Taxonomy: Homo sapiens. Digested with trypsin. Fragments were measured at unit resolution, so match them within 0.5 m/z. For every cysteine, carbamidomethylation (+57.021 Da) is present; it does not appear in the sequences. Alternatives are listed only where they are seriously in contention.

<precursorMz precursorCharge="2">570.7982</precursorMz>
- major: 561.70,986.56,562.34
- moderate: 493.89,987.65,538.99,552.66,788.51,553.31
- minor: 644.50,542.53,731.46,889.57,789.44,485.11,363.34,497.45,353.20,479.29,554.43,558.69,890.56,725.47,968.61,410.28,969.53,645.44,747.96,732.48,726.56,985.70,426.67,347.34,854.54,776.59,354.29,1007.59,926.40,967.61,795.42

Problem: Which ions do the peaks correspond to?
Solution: precursor-H2O++ (561.70); y(10) (986.56); y(10)++ (493.89); y(10) 13C (987.65); y(8) (788.51); y(6) (644.50); y(11)++ (542.53); y(7) (731.46); y(9) (889.57); y(8) 13C (789.44); y(10)-H2O++ (485.11); b(6) (497.45); b(4) (353.20); b(6)-H2O (479.29); y(9) 13C (890.56); y(10)-H2O (968.61); b(5) (410.28); y(6) 13C (645.44); y(7) 13C (732.48); y(3) (347.34)

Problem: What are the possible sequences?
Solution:
* GPPTGSPAESIK (confidence 0.99)

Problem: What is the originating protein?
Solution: Ataxin-7 (ATXN7, O15265), residues 778 to 789.

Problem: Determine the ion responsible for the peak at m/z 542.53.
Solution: The ion observed at m/z 542.53 is y(11)++. It represents the last 11 residues (PPTGSPAESIK), charge 2+.

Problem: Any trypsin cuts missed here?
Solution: None were missed.

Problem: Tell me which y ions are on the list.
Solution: y3, y6, y7, y8, y9, y10 and y11.